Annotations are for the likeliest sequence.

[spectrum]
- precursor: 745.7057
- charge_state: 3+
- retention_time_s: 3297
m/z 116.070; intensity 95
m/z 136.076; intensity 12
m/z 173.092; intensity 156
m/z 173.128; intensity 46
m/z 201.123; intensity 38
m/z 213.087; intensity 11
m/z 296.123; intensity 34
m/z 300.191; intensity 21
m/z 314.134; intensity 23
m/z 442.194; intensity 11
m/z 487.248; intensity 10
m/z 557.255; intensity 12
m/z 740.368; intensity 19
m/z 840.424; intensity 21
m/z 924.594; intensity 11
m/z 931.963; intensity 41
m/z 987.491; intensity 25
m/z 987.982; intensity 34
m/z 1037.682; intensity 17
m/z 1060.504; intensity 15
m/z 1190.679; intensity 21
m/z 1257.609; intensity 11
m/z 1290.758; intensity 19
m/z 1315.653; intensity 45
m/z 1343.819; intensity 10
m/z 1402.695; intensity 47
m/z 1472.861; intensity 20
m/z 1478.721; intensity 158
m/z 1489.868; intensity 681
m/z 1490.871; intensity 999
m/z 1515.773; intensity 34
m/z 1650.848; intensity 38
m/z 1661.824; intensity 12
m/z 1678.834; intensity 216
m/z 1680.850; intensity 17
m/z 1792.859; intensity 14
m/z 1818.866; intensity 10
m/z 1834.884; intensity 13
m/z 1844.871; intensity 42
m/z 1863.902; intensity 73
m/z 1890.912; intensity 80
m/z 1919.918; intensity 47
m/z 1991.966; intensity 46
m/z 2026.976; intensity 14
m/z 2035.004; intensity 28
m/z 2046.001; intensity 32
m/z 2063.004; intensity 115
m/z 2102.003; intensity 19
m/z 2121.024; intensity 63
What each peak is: y1 +P at 116.070, y2 +G at 173.092, y6 at 557.255, b2 +TV at 201.123, b12 at 1402.695, b13 +L at 1515.773, b14 +Y at 1678.834, b16 +PD at 1890.912, b17 +T at 1991.966, b18 +A at 2063.004, y5-18 at 442.194, y17-18 at 1919.918, b14-17 at 1661.824, b17-17(2+) at 987.982, b19-18 at 2102.003, a2 at 173.128, a14 at 1650.848, a18 at 2035.004, internal-PDT-18 at 296.123, internal-PDT at 314.134, imm Y at 136.076
Candidate peptides:
* TVPRKSDLFQDDLYPDTAGP | good
PTMs: none
Formula: C99H151N25O34
Monoisotopic mass: 2234.0855 Da
Precursor error: +4.4 ppm
Matched intensity: 32%
From protein: Coronin (CORO1C, A0AAA9SY31)
Stretches of unproven order: T1-V2, P3-D12, P15-D16

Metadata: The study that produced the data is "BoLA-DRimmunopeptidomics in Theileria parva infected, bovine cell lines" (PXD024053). The material is from Bos taurus. No protease was added before measurement.